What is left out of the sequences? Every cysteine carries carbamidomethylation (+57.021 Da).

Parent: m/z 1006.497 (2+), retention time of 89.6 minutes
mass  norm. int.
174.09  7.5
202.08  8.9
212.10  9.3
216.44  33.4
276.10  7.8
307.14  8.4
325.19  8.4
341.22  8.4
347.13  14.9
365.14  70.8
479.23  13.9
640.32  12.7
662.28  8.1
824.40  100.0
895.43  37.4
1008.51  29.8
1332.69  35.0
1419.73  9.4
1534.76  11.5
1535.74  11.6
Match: NSYIDSPNLLAPTFATCK
Probability correct: 99%
Other candidates: nothing close
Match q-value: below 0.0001
Taxon: Streptococcus mutans
Precursor neutral mass: 2010.979 Da
Order not fixed by the main ion series: N1-S2, P7-L9, P12-F14, A15-T16, C17-K18
Peak labels: 824.40 is y7, 365.14 is b3, 895.43 is y8, 1332.69 is y12, 1008.51 is y9, 347.13 is b3-18, 479.23 is y4, 1534.76 is y14, 1419.73 is y13, 212.10 is internal PN, 202.08 is b2, 307.14 is y2, 341.22 is internal NLL, 325.19 is internal PNL, 662.28 is b6-18, 174.09 is a2

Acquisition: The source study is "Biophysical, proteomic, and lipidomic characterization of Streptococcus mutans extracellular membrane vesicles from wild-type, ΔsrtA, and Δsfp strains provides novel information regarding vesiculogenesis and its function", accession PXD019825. Biological source: Streptococcus mutans serotype C. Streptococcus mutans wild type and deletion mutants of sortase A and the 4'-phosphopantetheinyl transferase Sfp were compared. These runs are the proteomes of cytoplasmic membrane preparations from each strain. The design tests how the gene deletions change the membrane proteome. Conditions of this sample: material: cytoplasmic membrane; medium: Terleckyj defined medium; genotype: srtA deletion. The peptides result from digestion with trypsin. Which instrument? Q Exactive HF.